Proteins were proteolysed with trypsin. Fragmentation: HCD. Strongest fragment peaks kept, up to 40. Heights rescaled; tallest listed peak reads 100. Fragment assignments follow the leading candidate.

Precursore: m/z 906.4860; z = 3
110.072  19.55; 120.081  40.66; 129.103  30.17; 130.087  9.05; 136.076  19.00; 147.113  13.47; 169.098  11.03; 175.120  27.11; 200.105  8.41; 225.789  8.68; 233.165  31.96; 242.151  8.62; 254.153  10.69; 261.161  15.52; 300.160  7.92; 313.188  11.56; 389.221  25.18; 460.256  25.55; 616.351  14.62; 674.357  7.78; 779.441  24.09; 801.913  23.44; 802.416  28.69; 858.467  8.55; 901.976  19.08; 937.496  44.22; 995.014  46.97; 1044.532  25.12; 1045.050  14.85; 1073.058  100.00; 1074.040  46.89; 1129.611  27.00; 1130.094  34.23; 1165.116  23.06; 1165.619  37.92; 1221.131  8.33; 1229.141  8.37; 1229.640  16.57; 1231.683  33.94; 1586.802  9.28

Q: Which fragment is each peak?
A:
175.120,y1 +R
779.441,y7
674.357,y12^2
801.913,y15^2 +PAS
858.467,y16^2 +L
901.976,y17^2 +S
937.496,y18^2 +A
995.014,y19^2 +D
1044.532,y20^2 +V
1073.058,y21^2 +G
1129.611,y22^2 +L
1165.116,y23^2 +A
1229.141,y24^2 +Q
261.161,b2 +FI
389.221,b3 +Q
460.256,b4 +A
233.165,a2
169.098,int PA
200.105,int QA
242.151,int IQ
313.188,int IQA
120.081,imm F
136.076,imm Y
802.416,y15^2 iso1
1165.619,y23^2 iso1
1229.640,y24^2 iso1

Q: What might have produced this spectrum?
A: FIQALGVDASLPASAERPDAYSALVR (probable)